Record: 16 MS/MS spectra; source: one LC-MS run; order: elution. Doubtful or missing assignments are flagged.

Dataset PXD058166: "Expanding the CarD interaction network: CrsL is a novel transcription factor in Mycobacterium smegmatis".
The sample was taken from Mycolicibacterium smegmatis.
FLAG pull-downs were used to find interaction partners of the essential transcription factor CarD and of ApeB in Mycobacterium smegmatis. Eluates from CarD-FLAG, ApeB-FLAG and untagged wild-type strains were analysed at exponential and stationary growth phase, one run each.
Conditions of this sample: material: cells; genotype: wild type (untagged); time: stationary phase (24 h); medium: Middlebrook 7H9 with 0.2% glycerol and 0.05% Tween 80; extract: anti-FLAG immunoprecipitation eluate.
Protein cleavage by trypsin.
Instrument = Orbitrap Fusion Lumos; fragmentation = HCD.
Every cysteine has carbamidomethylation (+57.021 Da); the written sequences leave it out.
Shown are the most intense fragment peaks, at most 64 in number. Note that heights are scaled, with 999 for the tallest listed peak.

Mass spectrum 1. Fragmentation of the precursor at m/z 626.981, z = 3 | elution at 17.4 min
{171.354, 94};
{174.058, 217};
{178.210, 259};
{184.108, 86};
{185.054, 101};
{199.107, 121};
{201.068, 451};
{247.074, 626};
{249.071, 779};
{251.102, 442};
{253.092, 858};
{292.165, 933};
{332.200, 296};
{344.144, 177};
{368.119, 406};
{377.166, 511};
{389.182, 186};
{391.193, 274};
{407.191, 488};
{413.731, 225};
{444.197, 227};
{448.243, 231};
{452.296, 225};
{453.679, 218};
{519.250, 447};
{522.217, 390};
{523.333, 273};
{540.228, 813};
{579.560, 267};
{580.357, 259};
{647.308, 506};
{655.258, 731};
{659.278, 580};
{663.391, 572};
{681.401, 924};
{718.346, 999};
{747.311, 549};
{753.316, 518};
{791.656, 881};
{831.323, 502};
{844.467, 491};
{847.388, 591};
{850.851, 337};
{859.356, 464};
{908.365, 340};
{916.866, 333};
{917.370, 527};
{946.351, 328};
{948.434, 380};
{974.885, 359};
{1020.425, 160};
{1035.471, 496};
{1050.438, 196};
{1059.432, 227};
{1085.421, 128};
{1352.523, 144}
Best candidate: RVPVAGTYSTEAQQESR [0.99]
Assignments:
{171.354, 94} (none);
{174.058, 217} (none);
{178.210, 259} (none);
{184.108, 86} (none);
{185.054, 101} (none);
{199.107, 121} (none);
{201.068, 451} (none);
{247.074, 626} (none);
{249.071, 779} (none);
{251.102, 442} (none);
{253.092, 858} (none);
{292.165, 933} (none);
{332.200, 296} (b7-H2O²⁺);
{344.144, 177} (none);
{368.119, 406} (none);
{377.166, 511} (none);
{389.182, 186} (none);
{391.193, 274} (y3);
{407.191, 488} (none);
{413.731, 225} (b8-H2O²⁺);
{444.197, 227} (none);
{448.243, 231} (none);
{452.296, 225} (b4);
{453.679, 218} (none);
{519.250, 447} (y4);
{522.217, 390} (none);
{523.333, 273} (b5);
{540.228, 813} (none);
{579.560, 267} (none);
{580.357, 259} (b6);
{647.308, 506} (y5);
{655.258, 731} (none);
{659.278, 580} (none);
{663.391, 572} (b7-H2O);
{681.401, 924} (b7);
{718.346, 999} (y6);
{747.311, 549} (none);
{753.316, 518} (none);
{791.656, 881} (none);
{831.323, 502} (none);
{844.467, 491} (b8);
{847.388, 591} (y7);
{850.851, 337} (none);
{859.356, 464} (none);
{908.365, 340} (none);
{916.866, 333} (none);
{917.370, 527} (none);
{946.351, 328} (none);
{948.434, 380} (y8);
{974.885, 359} (none);
{1020.425, 160} (none);
{1035.471, 496} (y9);
{1050.438, 196} (none);
{1059.432, 227} (none);
{1085.421, 128} (none);
{1352.523, 144} (none)

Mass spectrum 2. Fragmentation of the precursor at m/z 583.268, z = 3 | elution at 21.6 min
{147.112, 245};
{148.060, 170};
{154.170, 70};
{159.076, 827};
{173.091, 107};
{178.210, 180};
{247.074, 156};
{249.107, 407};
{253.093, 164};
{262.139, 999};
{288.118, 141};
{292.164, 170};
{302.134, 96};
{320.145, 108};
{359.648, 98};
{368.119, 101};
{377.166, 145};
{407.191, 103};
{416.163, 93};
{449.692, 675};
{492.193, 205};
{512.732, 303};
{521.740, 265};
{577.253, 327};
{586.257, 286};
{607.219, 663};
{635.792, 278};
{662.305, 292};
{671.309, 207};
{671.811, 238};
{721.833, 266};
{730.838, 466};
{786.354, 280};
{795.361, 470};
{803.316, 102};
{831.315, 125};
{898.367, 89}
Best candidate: SAEGFVDDRGGHTVATE [0.90]
Assignments:
{147.112, 245} (none);
{148.060, 170} (y1);
{154.170, 70} (none);
{159.076, 827} (b2);
{173.091, 107} (none);
{178.210, 180} (none);
{247.074, 156} (none);
{249.107, 407} (y2);
{253.093, 164} (none);
{262.139, 999} (none);
{288.118, 141} (b3);
{292.164, 170} (none);
{302.134, 96} (y3-H2O);
{320.145, 108} (y3);
{359.648, 98} (none);
{368.119, 101} (none);
{377.166, 145} (none);
{407.191, 103} (none);
{416.163, 93} (none);
{449.692, 675} (none);
{492.193, 205} (none);
{512.732, 303} (none);
{521.740, 265} (none);
{577.253, 327} (none);
{586.257, 286} (none);
{607.219, 663} (none);
{635.792, 278} (none);
{662.305, 292} (none);
{671.309, 207} (none);
{671.811, 238} (none);
{721.833, 266} (y14-H2O²⁺);
{730.838, 466} (y14²⁺);
{786.354, 280} (y15-H2O²⁺);
{795.361, 470} (y15²⁺);
{803.316, 102} (b8-H2O);
{831.315, 125} (none);
{898.367, 89} (none)

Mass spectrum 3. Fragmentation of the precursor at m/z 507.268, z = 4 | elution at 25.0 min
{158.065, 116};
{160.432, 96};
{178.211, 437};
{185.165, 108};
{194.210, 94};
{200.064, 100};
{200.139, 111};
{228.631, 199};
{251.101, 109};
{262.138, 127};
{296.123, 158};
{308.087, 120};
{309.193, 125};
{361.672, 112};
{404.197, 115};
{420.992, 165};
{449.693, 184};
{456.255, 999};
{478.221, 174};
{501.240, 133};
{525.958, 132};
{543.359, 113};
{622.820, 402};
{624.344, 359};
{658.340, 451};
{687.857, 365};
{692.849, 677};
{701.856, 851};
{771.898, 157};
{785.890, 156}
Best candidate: RINFEGREIEASPAPSPR [0.60]
Assignments:
{158.065, 116} (none);
{160.432, 96} (none);
{178.211, 437} (none);
{185.165, 108} (none);
{194.210, 94} (none);
{200.064, 100} (none);
{200.139, 111} (none);
{228.631, 199} (y4²⁺);
{251.101, 109} (none);
{262.138, 127} (none);
{296.123, 158} (none);
{308.087, 120} (none);
{309.193, 125} (none);
{361.672, 112} (none);
{404.197, 115} (none);
{420.992, 165} (none);
{449.693, 184} (none);
{456.255, 999} (y4);
{478.221, 174} (none);
{501.240, 133} (none);
{525.958, 132} (none);
{543.359, 113} (none);
{622.820, 402} (b10²⁺);
{624.344, 359} (y6);
{658.340, 451} (b11²⁺);
{687.857, 365} (none);
{692.849, 677} (b12-H2O²⁺);
{701.856, 851} (b12²⁺);
{771.898, 157} (none);
{785.890, 156} (none)

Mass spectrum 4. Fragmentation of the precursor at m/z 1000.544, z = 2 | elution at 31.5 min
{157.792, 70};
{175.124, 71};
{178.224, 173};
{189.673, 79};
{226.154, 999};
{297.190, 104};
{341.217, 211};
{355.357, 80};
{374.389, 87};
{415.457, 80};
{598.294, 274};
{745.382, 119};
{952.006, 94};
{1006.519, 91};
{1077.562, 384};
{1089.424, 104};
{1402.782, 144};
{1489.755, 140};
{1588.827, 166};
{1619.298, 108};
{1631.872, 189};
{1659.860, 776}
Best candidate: SRPQEPPTLAPSVEVAPKP [0.85]
Assignments:
{157.792, 70} (none);
{175.124, 71} (none);
{178.224, 173} (none);
{189.673, 79} (none);
{226.154, 999} (y2-H2O);
{297.190, 104} (APK internal);
{341.217, 211} (y3);
{355.357, 80} (none);
{374.389, 87} (none);
{415.457, 80} (none);
{598.294, 274} (b5);
{745.382, 119} (b14²⁺);
{952.006, 94} (none);
{1006.519, 91} (b9);
{1077.562, 384} (b10);
{1089.424, 104} (none);
{1402.782, 144} (y14);
{1489.755, 140} (b14);
{1588.827, 166} (b15);
{1619.298, 108} (none);
{1631.872, 189} (a16);
{1659.860, 776} (b16)

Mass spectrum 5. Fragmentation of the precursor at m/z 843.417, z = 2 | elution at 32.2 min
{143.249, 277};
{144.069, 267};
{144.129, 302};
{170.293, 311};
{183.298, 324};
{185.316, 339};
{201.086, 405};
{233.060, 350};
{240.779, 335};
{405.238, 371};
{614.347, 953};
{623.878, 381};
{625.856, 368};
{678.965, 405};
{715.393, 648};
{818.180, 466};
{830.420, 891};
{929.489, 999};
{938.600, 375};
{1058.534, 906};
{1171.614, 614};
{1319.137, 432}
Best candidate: AEEQGLEVDTPAEVAK [0.90]
Assignments:
{143.249, 277} (none);
{144.069, 267} (none);
{144.129, 302} (none);
{170.293, 311} (none);
{183.298, 324} (none);
{185.316, 339} (none);
{201.086, 405} (b2);
{233.060, 350} (none);
{240.779, 335} (none);
{405.238, 371} (none);
{614.347, 953} (y6);
{623.878, 381} (none);
{625.856, 368} (none);
{678.965, 405} (none);
{715.393, 648} (y7);
{818.180, 466} (none);
{830.420, 891} (y8);
{929.489, 999} (y9);
{938.600, 375} (none);
{1058.534, 906} (y10);
{1171.614, 614} (y11);
{1319.137, 432} (none)

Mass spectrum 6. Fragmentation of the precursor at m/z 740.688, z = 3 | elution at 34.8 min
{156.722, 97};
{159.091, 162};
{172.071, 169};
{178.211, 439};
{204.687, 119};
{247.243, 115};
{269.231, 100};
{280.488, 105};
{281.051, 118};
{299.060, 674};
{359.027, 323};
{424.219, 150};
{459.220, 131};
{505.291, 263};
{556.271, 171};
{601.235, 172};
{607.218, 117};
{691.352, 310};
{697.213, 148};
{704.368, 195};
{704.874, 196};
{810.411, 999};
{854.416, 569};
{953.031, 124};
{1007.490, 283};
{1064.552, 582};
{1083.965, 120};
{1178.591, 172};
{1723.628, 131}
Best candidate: GNADGWPDTKNPLYADAMKR [0.90]
Assignments:
{156.722, 97} (none);
{159.091, 162} (Imm-W);
{172.071, 169} (b2);
{178.211, 439} (none);
{204.687, 119} (none);
{247.243, 115} (none);
{269.231, 100} (none);
{280.488, 105} (none);
{281.051, 118} (none);
{299.060, 674} (none);
{359.027, 323} (none);
{424.219, 150} (none);
{459.220, 131} (DTKN internal);
{505.291, 263} (y4);
{556.271, 171} (PDTKN internal);
{601.235, 172} (b6);
{607.218, 117} (none);
{691.352, 310} (y6);
{697.213, 148} (none);
{704.368, 195} (y12²⁺);
{704.874, 196} (y12²⁺ isotope);
{810.411, 999} (y14²⁺);
{854.416, 569} (y7);
{953.031, 124} (none);
{1007.490, 283} (none);
{1064.552, 582} (y9);
{1083.965, 120} (none);
{1178.591, 172} (y10);
{1723.628, 131} (none)

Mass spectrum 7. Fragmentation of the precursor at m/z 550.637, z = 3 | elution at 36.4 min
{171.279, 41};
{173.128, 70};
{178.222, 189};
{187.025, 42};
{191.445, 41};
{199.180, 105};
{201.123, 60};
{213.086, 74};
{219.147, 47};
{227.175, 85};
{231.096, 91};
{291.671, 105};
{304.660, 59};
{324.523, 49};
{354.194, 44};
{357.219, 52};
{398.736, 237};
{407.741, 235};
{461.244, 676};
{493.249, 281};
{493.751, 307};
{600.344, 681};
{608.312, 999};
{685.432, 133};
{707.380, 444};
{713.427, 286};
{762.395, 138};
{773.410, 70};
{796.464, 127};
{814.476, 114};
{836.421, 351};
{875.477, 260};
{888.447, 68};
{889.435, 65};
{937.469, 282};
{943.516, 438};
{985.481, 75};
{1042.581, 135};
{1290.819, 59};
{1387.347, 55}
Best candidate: RITTQITEVFGQTR [0.90]
Assignments:
{171.279, 41} (none);
{173.128, 70} (none);
{178.222, 189} (none);
{187.025, 42} (none);
{191.445, 41} (none);
{199.180, 105} (none);
{201.123, 60} (none);
{213.086, 74} (TE-H2O internal);
{219.147, 47} (none);
{227.175, 85} (none);
{231.096, 91} (TE internal);
{291.671, 105} (b5-H2O²⁺);
{304.660, 59} (y5²⁺);
{324.523, 49} (none);
{354.194, 44} (y6²⁺);
{357.219, 52} (b6²⁺);
{398.736, 237} (b7-H2O²⁺);
{407.741, 235} (b7²⁺);
{461.244, 676} (y4);
{493.249, 281} (none);
{493.751, 307} (none);
{600.344, 681} (b5);
{608.312, 999} (y5);
{685.432, 133} (a6);
{707.380, 444} (y6);
{713.427, 286} (b6);
{762.395, 138} (none);
{773.410, 70} (none);
{796.464, 127} (b7-H2O);
{814.476, 114} (b7);
{836.421, 351} (y7);
{875.477, 260} (none);
{888.447, 68} (none);
{889.435, 65} (none);
{937.469, 282} (y8);
{943.516, 438} (b8);
{985.481, 75} (none);
{1042.581, 135} (b9);
{1290.819, 59} (none);
{1387.347, 55} (none)

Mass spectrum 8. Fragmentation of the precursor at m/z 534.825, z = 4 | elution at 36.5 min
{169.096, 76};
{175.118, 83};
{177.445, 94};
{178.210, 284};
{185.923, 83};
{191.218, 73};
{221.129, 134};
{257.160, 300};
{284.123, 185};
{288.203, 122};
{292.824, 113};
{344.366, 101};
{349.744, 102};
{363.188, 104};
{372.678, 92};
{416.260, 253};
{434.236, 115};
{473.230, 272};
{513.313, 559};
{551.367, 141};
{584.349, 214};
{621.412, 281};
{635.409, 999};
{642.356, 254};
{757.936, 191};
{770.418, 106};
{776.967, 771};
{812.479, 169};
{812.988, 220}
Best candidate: RLAPIAPVRPVVPADAPGALR [0.90]
Assignments:
{169.096, 76} (AP internal);
{175.118, 83} (y1);
{177.445, 94} (none);
{178.210, 284} (none);
{185.923, 83} (none);
{191.218, 73} (none);
{221.129, 134} (none);
{257.160, 300} (y5²⁺);
{284.123, 185} (PAD internal);
{288.203, 122} (y2);
{292.824, 113} (none);
{344.366, 101} (none);
{349.744, 102} (none);
{363.188, 104} (none);
{372.678, 92} (none);
{416.260, 253} (y4);
{434.236, 115} (y9²⁺);
{473.230, 272} (none);
{513.313, 559} (y5);
{551.367, 141} (b5);
{584.349, 214} (y6);
{621.412, 281} (none);
{635.409, 999} (b12²⁺);
{642.356, 254} (none);
{757.936, 191} (y15²⁺);
{770.418, 106} (y8);
{776.967, 771} (b15²⁺);
{812.479, 169} (b16²⁺);
{812.988, 220} (b16²⁺ isotope)

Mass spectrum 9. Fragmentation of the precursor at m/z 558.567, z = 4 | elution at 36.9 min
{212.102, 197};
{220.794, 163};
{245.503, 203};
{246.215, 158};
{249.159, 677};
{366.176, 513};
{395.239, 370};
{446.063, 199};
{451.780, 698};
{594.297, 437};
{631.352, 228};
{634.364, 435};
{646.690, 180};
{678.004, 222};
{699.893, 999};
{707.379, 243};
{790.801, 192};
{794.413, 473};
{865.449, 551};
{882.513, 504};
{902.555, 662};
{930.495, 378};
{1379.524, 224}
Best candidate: SRHPVVLIPGGPGVASIQQYR [0.90]
Assignments:
{212.102, 197} (PGG internal);
{220.794, 163} (none);
{245.503, 203} (none);
{246.215, 158} (none);
{249.159, 677} (none);
{366.176, 513} (PGGPG internal);
{395.239, 370} (b7²⁺);
{446.063, 199} (none);
{451.780, 698} (b8²⁺);
{594.297, 437} (y4);
{631.352, 228} (none);
{634.364, 435} (b13²⁺);
{646.690, 180} (none);
{678.004, 222} (none);
{699.893, 999} (none);
{707.379, 243} (y5);
{790.801, 192} (none);
{794.413, 473} (y6);
{865.449, 551} (y7);
{882.513, 504} (none);
{902.555, 662} (b8);
{930.495, 378} (none);
{1379.524, 224} (none)

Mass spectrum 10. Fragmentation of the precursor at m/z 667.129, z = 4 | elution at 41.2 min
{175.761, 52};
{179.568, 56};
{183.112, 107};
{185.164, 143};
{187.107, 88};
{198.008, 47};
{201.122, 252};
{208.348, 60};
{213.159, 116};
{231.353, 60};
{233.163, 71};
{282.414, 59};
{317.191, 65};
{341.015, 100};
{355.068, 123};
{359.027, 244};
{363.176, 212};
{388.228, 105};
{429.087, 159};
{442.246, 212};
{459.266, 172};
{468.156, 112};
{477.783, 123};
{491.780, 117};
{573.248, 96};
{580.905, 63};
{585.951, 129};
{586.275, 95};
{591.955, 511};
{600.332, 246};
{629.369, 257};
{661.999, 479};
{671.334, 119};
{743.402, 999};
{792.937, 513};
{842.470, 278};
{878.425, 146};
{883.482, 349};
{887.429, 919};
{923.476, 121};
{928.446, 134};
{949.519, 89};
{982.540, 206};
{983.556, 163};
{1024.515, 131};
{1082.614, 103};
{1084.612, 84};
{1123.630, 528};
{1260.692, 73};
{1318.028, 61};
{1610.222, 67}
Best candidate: VLKSPVGSDVVVPQHPVLDVPVEQK [0.90]
Assignments:
{175.761, 52} (none);
{179.568, 56} (none);
{183.112, 107} (none);
{185.164, 143} (a2);
{187.107, 88} (none);
{198.008, 47} (none);
{201.122, 252} (none);
{208.348, 60} (none);
{213.159, 116} (b2);
{231.353, 60} (none);
{233.163, 71} (none);
{282.414, 59} (none);
{317.191, 65} (none);
{341.015, 100} (none);
{355.068, 123} (none);
{359.027, 244} (none);
{363.176, 212} (PQH internal);
{388.228, 105} (none);
{429.087, 159} (none);
{442.246, 212} (b9²⁺);
{459.266, 172} (none);
{468.156, 112} (none);
{477.783, 123} (none);
{491.780, 117} (b10²⁺);
{573.248, 96} (none);
{580.905, 63} (none);
{585.951, 129} (none);
{586.275, 95} (none);
{591.955, 511} (none);
{600.332, 246} (y5);
{629.369, 257} (none);
{661.999, 479} (none);
{671.334, 119} (none);
{743.402, 999} (y13²⁺);
{792.937, 513} (y14²⁺);
{842.470, 278} (y15²⁺);
{878.425, 146} (none);
{883.482, 349} (b9);
{887.429, 919} (none);
{923.476, 121} (none);
{928.446, 134} (none);
{949.519, 89} (y17²⁺);
{982.540, 206} (none);
{983.556, 163} (none);
{1024.515, 131} (none);
{1082.614, 103} (none);
{1084.612, 84} (none);
{1123.630, 528} (y10);
{1260.692, 73} (y11);
{1318.028, 61} (none);
{1610.222, 67} (none)
Likely also present: EVPEGTDHLTYMGLAAAAR (3+), giving y3 317.191, y4 388.228, y5 459.266, y7 629.369, y9 923.476, y10 1024.515

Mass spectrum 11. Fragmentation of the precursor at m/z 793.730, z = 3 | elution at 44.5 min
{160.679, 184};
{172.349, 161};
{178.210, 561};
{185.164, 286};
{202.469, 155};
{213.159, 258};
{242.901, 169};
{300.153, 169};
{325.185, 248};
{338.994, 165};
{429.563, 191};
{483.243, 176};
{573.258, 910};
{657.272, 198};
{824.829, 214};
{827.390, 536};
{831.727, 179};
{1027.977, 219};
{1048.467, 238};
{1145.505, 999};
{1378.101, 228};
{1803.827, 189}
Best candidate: LVLEGDVPSPINPPSGCSFHTR [0.60]
Assignments:
{160.679, 184} (none);
{172.349, 161} (none);
{178.210, 561} (none);
{185.164, 286} (a2);
{202.469, 155} (none);
{213.159, 258} (b2);
{242.901, 169} (none);
{300.153, 169} (LEG internal);
{325.185, 248} (PIN internal);
{338.994, 165} (none);
{429.563, 191} (none);
{483.243, 176} (none);
{573.258, 910} (y10²⁺);
{657.272, 198} (none);
{824.829, 214} (none);
{827.390, 536} (y15²⁺);
{831.727, 179} (none);
{1027.977, 219} (none);
{1048.467, 238} (y9);
{1145.505, 999} (y10);
{1378.101, 228} (none);
{1803.827, 189} (none)

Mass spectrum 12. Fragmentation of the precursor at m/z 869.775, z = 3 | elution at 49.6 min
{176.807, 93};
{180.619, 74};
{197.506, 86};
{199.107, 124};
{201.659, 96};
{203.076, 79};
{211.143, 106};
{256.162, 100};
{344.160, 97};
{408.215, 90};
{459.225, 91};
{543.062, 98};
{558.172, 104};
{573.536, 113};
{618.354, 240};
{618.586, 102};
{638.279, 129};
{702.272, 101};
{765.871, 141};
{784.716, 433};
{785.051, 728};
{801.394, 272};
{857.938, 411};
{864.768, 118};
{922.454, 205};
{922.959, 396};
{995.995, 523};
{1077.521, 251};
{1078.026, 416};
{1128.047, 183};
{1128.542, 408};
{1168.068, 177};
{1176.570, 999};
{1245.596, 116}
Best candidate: AALPTYFEIAERPEAQSDVGSLSR [0.90]
Assignments:
{176.807, 93} (none);
{180.619, 74} (none);
{197.506, 86} (none);
{199.107, 124} (PT internal);
{201.659, 96} (none);
{203.076, 79} (none);
{211.143, 106} (LP internal);
{256.162, 100} (b3);
{344.160, 97} (none);
{408.215, 90} (none);
{459.225, 91} (none);
{543.062, 98} (none);
{558.172, 104} (none);
{573.536, 113} (none);
{618.354, 240} (y6);
{618.586, 102} (none);
{638.279, 129} (PTYFE internal);
{702.272, 101} (none);
{765.871, 141} (y14²⁺);
{784.716, 433} (y21³⁺);
{785.051, 728} (y21³⁺ isotope);
{801.394, 272} (y15²⁺);
{857.938, 411} (y16²⁺);
{864.768, 118} (none);
{922.454, 205} (y17²⁺);
{922.959, 396} (y17²⁺ isotope);
{995.995, 523} (y18²⁺);
{1077.521, 251} (y19²⁺);
{1078.026, 416} (y19²⁺ isotope);
{1128.047, 183} (y20²⁺);
{1128.542, 408} (y20²⁺ isotope);
{1168.068, 177} (y21-NH3²⁺);
{1176.570, 999} (y21²⁺);
{1245.596, 116} (y12)

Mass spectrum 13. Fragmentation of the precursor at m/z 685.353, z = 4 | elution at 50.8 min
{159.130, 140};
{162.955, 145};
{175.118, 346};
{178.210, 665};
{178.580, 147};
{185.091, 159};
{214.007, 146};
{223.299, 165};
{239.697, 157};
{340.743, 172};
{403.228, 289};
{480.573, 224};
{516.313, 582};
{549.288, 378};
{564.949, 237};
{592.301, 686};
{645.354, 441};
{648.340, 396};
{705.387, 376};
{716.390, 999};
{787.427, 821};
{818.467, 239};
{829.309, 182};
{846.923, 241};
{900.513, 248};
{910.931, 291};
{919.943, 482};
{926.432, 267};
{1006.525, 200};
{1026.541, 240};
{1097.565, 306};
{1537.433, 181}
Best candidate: KVAEHGLSFGAPTPSETELAAEIIDR [0.90]
Assignments:
{159.130, 140} (none);
{162.955, 145} (none);
{175.118, 346} (y1);
{178.210, 665} (none);
{178.580, 147} (none);
{185.091, 159} (PS internal);
{214.007, 146} (none);
{223.299, 165} (none);
{239.697, 157} (none);
{340.743, 172} (none);
{403.228, 289} (y3);
{480.573, 224} (none);
{516.313, 582} (y4);
{549.288, 378} (b11²⁺);
{564.949, 237} (none);
{592.301, 686} (none);
{645.354, 441} (y5);
{648.340, 396} (b13²⁺);
{705.387, 376} (none);
{716.390, 999} (y6);
{787.427, 821} (y7);
{818.467, 239} (none);
{829.309, 182} (none);
{846.923, 241} (none);
{900.513, 248} (y8);
{910.931, 291} (b18-H2O²⁺);
{919.943, 482} (b18²⁺);
{926.432, 267} (none);
{1006.525, 200} (none);
{1026.541, 240} (b10);
{1097.565, 306} (b11);
{1537.433, 181} (none)
Likely also present: GGFTGMLLGSVSSR (2+), giving y6 592.301, y7 705.387, y8 818.467, y10 1006.525

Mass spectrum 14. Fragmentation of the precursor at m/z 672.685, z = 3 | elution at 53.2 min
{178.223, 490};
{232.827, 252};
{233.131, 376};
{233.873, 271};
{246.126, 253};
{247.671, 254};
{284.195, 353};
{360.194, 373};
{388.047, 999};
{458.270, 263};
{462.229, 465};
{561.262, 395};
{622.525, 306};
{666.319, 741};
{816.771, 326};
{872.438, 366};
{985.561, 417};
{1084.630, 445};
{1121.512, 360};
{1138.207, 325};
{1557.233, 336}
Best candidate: ALVLNLAAEPGETAGFSAER [0.60]
Assignments:
{178.223, 490} (none);
{232.827, 252} (none);
{233.131, 376} (none);
{233.873, 271} (none);
{246.126, 253} (none);
{247.671, 254} (none);
{284.195, 353} (b3);
{360.194, 373} (none);
{388.047, 999} (none);
{458.270, 263} (none);
{462.229, 465} (y4);
{561.262, 395} (y11²⁺);
{622.525, 306} (none);
{666.319, 741} (y6);
{816.771, 326} (none);
{872.438, 366} (none);
{985.561, 417} (none);
{1084.630, 445} (none);
{1121.512, 360} (y11);
{1138.207, 325} (none);
{1557.233, 336} (none)

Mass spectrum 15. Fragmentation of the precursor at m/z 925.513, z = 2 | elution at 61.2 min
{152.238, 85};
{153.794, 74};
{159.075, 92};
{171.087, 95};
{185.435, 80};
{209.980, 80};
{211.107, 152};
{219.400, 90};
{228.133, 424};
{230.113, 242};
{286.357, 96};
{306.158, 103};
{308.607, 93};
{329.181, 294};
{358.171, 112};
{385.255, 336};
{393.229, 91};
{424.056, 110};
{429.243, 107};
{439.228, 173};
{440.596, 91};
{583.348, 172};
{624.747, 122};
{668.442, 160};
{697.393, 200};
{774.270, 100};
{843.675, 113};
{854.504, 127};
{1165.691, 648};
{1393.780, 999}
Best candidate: VQTGAPMPTLADAVLPLR [0.90]
Assignments:
{152.238, 85} (none);
{153.794, 74} (none);
{159.075, 92} (TG internal);
{171.087, 95} (none);
{185.435, 80} (none);
{209.980, 80} (none);
{211.107, 152} (b2-NH3);
{219.400, 90} (none);
{228.133, 424} (b2);
{230.113, 242} (QT internal);
{286.357, 96} (none);
{306.158, 103} (none);
{308.607, 93} (none);
{329.181, 294} (b3);
{358.171, 112} (QTGA internal);
{385.255, 336} (y3);
{393.229, 91} (none);
{424.056, 110} (none);
{429.243, 107} (none);
{439.228, 173} (b5-H2O);
{440.596, 91} (none);
{583.348, 172} (y11²⁺);
{624.747, 122} (none);
{668.442, 160} (y6);
{697.393, 200} (y13²⁺);
{774.270, 100} (none);
{843.675, 113} (none);
{854.504, 127} (y8);
{1165.691, 648} (y11);
{1393.780, 999} (y13)

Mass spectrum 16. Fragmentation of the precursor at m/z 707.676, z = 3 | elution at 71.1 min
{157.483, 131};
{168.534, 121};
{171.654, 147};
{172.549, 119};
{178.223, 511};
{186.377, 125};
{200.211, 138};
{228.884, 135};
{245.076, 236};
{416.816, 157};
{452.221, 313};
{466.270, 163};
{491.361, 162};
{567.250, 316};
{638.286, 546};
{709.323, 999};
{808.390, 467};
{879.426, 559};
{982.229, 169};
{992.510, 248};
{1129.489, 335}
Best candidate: GVDESDVLQDAIAVAADYNR [0.90]
Assignments:
{157.483, 131} (none);
{168.534, 121} (none);
{171.654, 147} (none);
{172.549, 119} (none);
{178.223, 511} (none);
{186.377, 125} (none);
{200.211, 138} (none);
{228.884, 135} (none);
{245.076, 236} (DE internal);
{416.816, 157} (none);
{452.221, 313} (y3);
{466.270, 163} (none);
{491.361, 162} (none);
{567.250, 316} (y4);
{638.286, 546} (y5);
{709.323, 999} (y6);
{808.390, 467} (y7);
{879.426, 559} (y8);
{982.229, 169} (none);
{992.510, 248} (y9);
{1129.489, 335} (b11)